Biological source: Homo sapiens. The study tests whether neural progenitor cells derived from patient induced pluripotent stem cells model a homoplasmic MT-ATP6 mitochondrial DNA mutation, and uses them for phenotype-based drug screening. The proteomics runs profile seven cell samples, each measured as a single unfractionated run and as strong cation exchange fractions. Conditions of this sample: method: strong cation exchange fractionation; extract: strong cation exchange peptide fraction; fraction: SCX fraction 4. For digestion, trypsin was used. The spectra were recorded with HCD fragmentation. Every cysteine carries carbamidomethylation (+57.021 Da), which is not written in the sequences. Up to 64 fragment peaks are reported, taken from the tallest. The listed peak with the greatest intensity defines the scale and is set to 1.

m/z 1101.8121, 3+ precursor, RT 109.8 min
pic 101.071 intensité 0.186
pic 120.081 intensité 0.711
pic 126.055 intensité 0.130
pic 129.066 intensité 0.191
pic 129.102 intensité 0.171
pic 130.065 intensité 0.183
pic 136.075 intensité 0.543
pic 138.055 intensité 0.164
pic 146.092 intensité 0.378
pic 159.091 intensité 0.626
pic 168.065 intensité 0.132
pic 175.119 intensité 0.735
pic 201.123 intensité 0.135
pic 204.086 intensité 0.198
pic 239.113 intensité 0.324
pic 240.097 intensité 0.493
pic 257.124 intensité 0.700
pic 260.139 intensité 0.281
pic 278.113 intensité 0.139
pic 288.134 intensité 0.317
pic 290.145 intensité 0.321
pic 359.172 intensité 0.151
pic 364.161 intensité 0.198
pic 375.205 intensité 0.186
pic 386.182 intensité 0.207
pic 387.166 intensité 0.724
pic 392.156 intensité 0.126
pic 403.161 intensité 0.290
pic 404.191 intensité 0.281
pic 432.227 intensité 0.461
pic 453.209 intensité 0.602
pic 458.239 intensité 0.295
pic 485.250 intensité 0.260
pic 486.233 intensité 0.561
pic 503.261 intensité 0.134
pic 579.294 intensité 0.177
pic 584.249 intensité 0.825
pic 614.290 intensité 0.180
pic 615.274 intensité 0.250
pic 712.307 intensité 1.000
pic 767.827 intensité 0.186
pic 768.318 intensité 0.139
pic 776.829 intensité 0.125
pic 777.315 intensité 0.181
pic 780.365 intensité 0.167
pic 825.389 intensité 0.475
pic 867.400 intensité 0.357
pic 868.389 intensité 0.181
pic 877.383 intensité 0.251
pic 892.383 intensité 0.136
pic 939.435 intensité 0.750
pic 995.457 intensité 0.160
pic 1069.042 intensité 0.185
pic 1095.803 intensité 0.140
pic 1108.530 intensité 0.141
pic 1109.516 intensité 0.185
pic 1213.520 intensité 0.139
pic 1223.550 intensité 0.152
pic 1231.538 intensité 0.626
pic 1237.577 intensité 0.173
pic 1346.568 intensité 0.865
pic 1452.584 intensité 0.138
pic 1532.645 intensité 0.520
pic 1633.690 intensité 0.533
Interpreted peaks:
y5: 712.307
y10: 1346.568
y4: 584.249
y7: 939.435
y1: 175.119
b3-NH3: 387.166
imm. F: 120.081
b2: 257.124
y9: 1231.538
imm. W: 159.091
y3: 453.209
b4-NH3: 486.233
imm. Y: 136.075
y12: 1633.690
y11: 1532.645
b2-NH3: 240.097
y6: 825.389
b2-H2O: 239.113
y2: 290.145
int. TW: 288.134
int. TWD: 403.161
int. TW-CO: 260.139
b3: 404.191
b4-H2O: 485.250
b15-NH3^2+: 877.383
b5-NH3: 615.274
b3-H2O: 386.182
int. QFV: 375.205
a1: 101.071
b13-NH3^2+: 777.315
b5-H2O: 614.290
parent-NH3^3+: 1095.803
int. YN: 278.113
y9-H2O: 1213.520
b12-NH3: 1452.584
b7-H2O: 892.383
int. TV: 201.123
b4: 503.261
b13-H2O^2+: 776.829
Rank 1: QQFVEYDKNSDDTVTWDEYNIQMYDR as its M+1 isotope [highly likely]
Formula: C144H204N36O52S
Matched intensity: 76%
Measured neutral mass: 3302.414 Da (M+1 peak)
Order taken from the database: E5-V14, E18-Y19